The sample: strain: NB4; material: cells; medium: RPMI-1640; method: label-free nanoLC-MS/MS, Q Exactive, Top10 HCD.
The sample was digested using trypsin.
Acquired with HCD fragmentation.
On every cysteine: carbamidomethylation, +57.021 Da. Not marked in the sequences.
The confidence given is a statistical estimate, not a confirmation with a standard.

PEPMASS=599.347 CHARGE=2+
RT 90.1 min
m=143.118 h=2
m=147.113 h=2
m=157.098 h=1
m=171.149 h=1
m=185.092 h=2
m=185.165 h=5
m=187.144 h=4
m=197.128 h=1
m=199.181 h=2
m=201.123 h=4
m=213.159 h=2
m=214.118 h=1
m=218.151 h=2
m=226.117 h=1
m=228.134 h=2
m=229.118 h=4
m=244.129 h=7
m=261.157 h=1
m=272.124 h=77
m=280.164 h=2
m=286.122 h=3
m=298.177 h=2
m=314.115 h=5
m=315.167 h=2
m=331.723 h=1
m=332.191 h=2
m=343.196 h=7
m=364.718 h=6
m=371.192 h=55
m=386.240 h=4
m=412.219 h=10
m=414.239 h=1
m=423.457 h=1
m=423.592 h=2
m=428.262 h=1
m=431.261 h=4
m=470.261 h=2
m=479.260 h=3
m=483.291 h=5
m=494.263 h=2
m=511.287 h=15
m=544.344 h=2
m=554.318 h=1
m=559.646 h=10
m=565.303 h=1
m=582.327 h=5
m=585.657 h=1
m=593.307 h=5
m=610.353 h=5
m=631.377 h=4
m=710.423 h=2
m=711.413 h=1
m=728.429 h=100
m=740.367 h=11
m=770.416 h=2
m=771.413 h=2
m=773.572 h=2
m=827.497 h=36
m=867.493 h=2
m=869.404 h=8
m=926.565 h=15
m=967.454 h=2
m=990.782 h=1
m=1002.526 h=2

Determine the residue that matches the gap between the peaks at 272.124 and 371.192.
The observed gap, 99.068, agrees with the residue mass of valine (V), 99.068.

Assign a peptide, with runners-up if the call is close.
[Carbamyl]-DIVVPSLNVAK [very strong, 98%]

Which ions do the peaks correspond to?
y1 147.113, int PS-CO 157.098, int PS 185.092, int IV-CO 185.165, int VP 197.128, y2-NH3 201.123, int IV 213.159, int NV 214.118, y2 218.151, int LN 228.134, a2 244.129, b2 272.124, int PSL-H2O 280.164, int PSL 298.177, int SLN 315.167, a3 343.196, y7++ 364.718, b3 371.192, int PSLN 412.219, y4 431.261, b4 470.261, int PSLNV 511.287, y5 544.344, int PSLNVA 582.327, y6 631.377, y7-H2O 710.423, y7 728.429, y8 827.497, y9 926.565

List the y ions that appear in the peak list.
y1, y2, y4, y5, y6, y7, y8 and y9.